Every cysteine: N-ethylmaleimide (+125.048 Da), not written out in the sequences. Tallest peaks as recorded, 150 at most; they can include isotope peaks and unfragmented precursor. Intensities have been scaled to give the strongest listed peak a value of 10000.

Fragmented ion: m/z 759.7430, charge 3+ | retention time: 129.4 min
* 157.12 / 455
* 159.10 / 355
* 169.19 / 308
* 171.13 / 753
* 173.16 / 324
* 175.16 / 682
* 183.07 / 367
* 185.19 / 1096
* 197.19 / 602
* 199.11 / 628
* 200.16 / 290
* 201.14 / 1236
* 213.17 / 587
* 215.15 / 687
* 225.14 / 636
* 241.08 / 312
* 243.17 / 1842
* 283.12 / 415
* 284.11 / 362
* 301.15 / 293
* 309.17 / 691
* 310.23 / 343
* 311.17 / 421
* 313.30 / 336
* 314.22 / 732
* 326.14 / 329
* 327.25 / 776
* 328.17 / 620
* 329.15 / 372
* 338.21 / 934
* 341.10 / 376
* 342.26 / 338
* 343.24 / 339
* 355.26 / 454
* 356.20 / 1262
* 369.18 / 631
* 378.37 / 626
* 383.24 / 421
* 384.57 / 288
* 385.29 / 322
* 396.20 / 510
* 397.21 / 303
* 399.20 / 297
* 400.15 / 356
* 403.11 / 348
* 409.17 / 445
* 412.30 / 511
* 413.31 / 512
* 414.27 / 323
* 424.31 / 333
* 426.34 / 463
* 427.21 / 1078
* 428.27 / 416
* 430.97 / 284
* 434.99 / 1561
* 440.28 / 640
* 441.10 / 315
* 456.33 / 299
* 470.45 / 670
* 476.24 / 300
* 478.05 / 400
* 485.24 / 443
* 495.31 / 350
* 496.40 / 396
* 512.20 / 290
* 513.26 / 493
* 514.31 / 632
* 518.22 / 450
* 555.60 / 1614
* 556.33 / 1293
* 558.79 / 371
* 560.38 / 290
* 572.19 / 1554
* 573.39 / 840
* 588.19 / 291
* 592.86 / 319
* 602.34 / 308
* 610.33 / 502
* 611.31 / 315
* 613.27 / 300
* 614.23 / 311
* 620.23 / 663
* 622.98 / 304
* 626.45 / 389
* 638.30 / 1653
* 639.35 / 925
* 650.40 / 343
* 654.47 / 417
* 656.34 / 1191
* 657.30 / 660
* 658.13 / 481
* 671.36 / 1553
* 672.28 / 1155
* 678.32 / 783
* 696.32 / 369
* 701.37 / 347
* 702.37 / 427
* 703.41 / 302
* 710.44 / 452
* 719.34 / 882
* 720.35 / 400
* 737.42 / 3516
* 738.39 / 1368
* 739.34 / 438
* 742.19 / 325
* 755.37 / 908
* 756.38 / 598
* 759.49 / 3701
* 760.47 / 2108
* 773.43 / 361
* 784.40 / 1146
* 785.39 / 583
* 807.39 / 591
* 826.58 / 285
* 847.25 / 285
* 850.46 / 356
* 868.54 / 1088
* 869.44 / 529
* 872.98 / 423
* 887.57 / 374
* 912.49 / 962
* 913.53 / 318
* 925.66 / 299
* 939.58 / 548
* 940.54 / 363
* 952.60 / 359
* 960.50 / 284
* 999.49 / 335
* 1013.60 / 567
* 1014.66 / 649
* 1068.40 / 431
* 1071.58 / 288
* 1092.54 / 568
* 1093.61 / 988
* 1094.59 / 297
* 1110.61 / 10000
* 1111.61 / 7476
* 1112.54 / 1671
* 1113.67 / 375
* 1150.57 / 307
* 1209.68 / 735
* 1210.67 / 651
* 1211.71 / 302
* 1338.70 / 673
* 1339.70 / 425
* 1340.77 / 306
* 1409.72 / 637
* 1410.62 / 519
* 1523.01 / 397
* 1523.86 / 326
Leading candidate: [Acetyl]-EALAQTVLAEVPTQLVSYFR
Confidence: 60%
Peak labels: 175.16: y1, 215.15: a2, 225.14: b2-H2O, 243.17: b2 or y3²⁺, 338.21: b3-H2O, 356.20: b3, 427.21: b4, 428.27: b4 M+1, 434.99: b8²⁺, 485.24: y3, 572.19: y4, 638.30: b6-H2O, 656.34: b6, 657.30: b6 M+1, 671.36: y5, 737.42: b7-H2O, 755.37: b7, 784.40: y6, 785.39: y6 M+1, 850.46: b8-H2O, 868.54: b8, 869.44: b8 M+1, 912.49: y7, 913.53: y7 M+1, 939.58: b9, 940.54: b9 M+1, 1013.60: y8, 1093.61: y9-NH3, 1094.59: y9-NH3 M+1, 1110.61: y9, 1111.61: y9 M+1, 1209.68: y10, 1210.67: y10 M+1, 1338.70: y11, 1339.70: y11 M+1, 1409.72: y12, 1410.62: y12 M+1

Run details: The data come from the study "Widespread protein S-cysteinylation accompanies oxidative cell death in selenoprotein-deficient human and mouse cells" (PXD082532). Organisms in this study: Homo sapiens and Mus musculus. Sample conditions: extract: in-gel tryptic digest. Digest: trypsin. Acquired on Orbitrap Fusion Lumos with HCD. The fragment scans are low resolution (about ±0.5 m/z).